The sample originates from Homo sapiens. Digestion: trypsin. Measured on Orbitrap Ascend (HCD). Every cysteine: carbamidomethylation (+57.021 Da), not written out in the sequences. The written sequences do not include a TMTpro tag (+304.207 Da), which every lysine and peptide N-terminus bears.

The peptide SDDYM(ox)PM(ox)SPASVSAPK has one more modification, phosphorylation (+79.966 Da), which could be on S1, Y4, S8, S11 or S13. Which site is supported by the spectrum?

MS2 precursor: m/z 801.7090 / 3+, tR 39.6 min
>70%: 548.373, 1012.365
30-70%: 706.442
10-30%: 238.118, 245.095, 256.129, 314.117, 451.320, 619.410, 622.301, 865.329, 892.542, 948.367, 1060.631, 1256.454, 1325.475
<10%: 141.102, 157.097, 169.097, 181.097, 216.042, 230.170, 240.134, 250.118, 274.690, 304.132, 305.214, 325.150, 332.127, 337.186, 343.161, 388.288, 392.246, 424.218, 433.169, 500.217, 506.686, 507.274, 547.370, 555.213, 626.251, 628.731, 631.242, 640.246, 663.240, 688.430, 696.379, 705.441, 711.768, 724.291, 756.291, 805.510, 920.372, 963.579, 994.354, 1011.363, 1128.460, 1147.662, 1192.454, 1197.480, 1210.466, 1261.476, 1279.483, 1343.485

A fit to b1 at 392.246, b2 at 507.274 and b3 at 622.301 is obtained with Y4 and not with S1. The ion evidence from b4 at 865.329, b5 at 1012.365 and b7 at 1256.454 matches a modified Y4 and not a modification on S8. Agreement with b4 at 865.329, b5 at 1012.365 and b7 at 1256.454 is found for Y4 but not for S11. The modified site is Y4, giving SDDY(ph)M(ox)PM(ox)SPASVSAPK.

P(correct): 0.99
Ion assignments: y1 at 451.320; y2 at 548.373; y2^2+ at 274.690; y3 at 619.410; y4 at 706.442; y5 at 805.510; y6 at 892.542; y7 at 963.579; y8 at 1060.631; y9 at 1147.662; y11^2+ at 696.379; b1 at 392.246; b2 at 507.274; b3 at 622.301; b4 at 865.329; b5 at 1012.365; b7 at 1256.454; b8 at 1343.485; y4-H2O at 688.430; b5-CH4SO at 948.367; b5-H2O at 994.354; b7-CH4SO at 1192.454; b8-CH4SO at 1279.483; b8-H2O at 1325.475; internal PA-CO at 141.102; internal PA at 169.097; internal SPA-H2O at 238.118; internal M(ox)P at 245.095; internal SPA at 256.129; internal PM(ox)S-H2O at 314.117; internal PM(ox)S at 332.127; internal SPAS at 343.161; internal PM(ox)SPA at 500.217; Imm-Y(ph) at 216.042; tag ion at 305.214